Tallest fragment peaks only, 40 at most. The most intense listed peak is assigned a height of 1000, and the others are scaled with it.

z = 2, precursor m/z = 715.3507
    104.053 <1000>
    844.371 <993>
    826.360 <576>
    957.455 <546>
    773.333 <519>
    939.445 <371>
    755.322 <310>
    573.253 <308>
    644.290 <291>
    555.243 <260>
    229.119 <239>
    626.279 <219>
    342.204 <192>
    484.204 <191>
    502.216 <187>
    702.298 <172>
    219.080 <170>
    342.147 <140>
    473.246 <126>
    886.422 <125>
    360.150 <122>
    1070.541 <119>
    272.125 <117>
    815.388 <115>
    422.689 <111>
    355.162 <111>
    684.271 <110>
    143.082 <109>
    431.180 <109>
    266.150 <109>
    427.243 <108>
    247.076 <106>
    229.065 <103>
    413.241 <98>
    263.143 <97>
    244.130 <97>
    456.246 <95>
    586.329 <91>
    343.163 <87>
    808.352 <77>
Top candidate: AATEEAAEALID[-18.0106]ML (90%)
PTMs: dehydration on D12
Chemical formula: C61H100N14O23S
Monoisotopic mass: 1428.6806 Da
Precursor error: +4.3 ppm
Backbone bonds with an ion: 10 of 13
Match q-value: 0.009
From protein: S-layer protein (slp, Q6M088)
Protein positions: 562-575
Taxon: Methanococcus maripaludis
Neutral mass: 1428.687 Da
Stretches of unproven order: M13-L14
Labelled peaks: 263.14 = y2 +ML; 473.25 = y4 +ID[-18.0106]; 586.33 = y5 +L; 143.08 = b2 +AA; 244.13 = b3 +T; 502.22 = b5 +EE; 573.25 = b6 +A; 644.29 = b7 +A; 773.33 = b8 +E; 844.37 = b9 +A; 957.46 = b10 +L; 1070.54 = b11 +I; 342.15 = y3-H2O; 355.16 = b4-H2O; 484.20 = b5-H2O; 555.24 = b6-H2O; 626.28 = b7-H2O; 755.32 = b8-H2O; 826.36 = b9-H2O; 939.45 = b10-H2O; 229.07 = int. D[-18.0106]M; 272.13 = int. EAA; 343.16 = int. AAEA; 431.18 = int. ATEE; 104.05 = imm M

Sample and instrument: Organisms in this study: Nitratidesulfovibrio vulgaris str. Hildenborough and Methanococcus maripaludis S2. The sample: treatment: monoculture; material: whole cells; medium: CCMA medium, anaerobic, 37 °C; time: stationary phase. enzyme=trypsin. Fragment spectra were generated by HCD and measured on Orbitrap Exploris 480.